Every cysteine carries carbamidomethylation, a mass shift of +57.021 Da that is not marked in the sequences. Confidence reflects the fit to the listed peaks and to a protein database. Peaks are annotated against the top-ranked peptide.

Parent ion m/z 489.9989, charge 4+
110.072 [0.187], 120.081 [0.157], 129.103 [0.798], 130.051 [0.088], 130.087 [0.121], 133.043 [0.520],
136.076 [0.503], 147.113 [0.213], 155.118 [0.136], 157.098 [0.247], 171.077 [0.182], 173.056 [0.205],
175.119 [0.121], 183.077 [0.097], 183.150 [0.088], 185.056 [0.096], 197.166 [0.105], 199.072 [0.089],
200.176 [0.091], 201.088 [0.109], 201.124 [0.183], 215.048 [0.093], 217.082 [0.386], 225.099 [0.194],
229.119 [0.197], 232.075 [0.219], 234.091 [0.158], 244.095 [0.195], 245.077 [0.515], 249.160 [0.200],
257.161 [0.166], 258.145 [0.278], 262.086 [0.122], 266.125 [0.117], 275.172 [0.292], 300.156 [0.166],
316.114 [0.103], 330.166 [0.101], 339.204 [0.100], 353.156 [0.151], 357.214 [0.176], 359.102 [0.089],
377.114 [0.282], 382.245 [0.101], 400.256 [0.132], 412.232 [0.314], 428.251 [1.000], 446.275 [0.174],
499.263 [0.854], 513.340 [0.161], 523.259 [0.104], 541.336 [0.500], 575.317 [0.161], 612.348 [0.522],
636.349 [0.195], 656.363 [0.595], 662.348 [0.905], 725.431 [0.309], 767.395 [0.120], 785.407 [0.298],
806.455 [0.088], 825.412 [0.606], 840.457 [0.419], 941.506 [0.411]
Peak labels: 110.07 = imm. H; 129.10 = y1-H2O; 130.09 = y1-NH3; 133.04 = imm. C(cam); 147.11 = y1; 183.08 = int EA-H2O; 199.07 = int TD-H2O; 200.18 = a2; 201.09 = int EA; 201.12 = int LS; 217.08 = int TD; 225.10 = int SH; 229.12 = int VE; 232.08 = int AC; 234.09 = int CT-CO; 245.08 = int DE; 257.16 = y2-H2O; 258.15 = y2-NH3; 262.09 = int CT; 266.13 = int HQ; 275.17 = y2; 300.16 = int VEA; 316.11 = int DEA; 330.17 = int TDL; 339.20 = b3-H2O; 353.16 = int SHQ; 357.21 = b3; 359.10 = int CTD-H2O; 377.11 = int CTD; 400.26 = a4; 412.23 = y3; 428.25 = b4; 499.26 = y4; 513.34 = a5; 541.34 = b5; 612.35 = y5; 656.36 = b6; 725.43 = y6; 767.40 = b7-H2O; 785.41 = b7; 840.46 = y7; 941.51 = y8
Plausible peptides: {"KVEALDEACTDLLSHQK": "99%"}
PTMs: only the fixed ones | Elemental formula: C82H137N23O30S | Calculated monoisotopic mass: 1955.9622 Da | Precursor mass error: +2.2 ppm | Bond coverage: 13 of 16 | From protein: Phosphorylase b kinase regulatory subunit alpha, skeletal muscle isoform (PHKA1, P46020) | Location: 836-852 | Order taken from the database: K1-E3, A8-C9

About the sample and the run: In terms of species, the sample is from Homo sapiens. Experimental condition: strain: HEK293T; material: cells; method: Q Exactive, data-dependent MS/MS. Protein digestion was performed with trypsin. Fragmentation = HCD.